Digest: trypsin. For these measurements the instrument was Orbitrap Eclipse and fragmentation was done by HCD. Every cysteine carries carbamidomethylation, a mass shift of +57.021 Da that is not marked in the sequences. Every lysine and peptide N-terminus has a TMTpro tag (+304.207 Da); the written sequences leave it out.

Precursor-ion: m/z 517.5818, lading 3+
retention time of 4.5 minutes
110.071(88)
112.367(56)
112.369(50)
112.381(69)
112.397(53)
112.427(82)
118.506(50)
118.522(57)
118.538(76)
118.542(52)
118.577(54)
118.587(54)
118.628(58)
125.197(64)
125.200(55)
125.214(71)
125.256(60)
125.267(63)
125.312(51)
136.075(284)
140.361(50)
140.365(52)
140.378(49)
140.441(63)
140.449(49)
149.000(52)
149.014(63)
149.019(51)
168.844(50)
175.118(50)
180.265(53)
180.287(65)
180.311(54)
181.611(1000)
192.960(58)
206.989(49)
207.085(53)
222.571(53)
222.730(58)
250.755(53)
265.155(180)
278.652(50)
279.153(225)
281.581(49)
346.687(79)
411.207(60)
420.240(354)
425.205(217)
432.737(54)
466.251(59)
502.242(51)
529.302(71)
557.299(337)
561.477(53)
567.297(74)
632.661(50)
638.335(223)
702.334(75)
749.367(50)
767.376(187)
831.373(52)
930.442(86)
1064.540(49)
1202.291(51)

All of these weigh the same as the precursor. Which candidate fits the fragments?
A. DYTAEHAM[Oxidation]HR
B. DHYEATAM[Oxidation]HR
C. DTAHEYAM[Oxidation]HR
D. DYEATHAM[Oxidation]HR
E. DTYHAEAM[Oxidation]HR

Answer: B
Compare the matched b and y ions: 2 for A, 7 for B, 2 for C, 2 for D and 3 for E.

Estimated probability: 0.98
Annotated peaks: 420.24 is b1, 557.30 is b2, 136.08 is immonium Y, 279.15 is b2++, 638.34 is y6-CH4SO, 425.21 is b4++, 767.38 is y7-CH4SO, 110.07 is immonium H, 930.44 is y8-CH4SO, 702.33 is y6, 567.30 is y5-CH4SO, 529.30 is a2, 466.25 is y4-CH4SO, 831.37 is y7, 502.24 is b6-H2O++, 175.12 is y1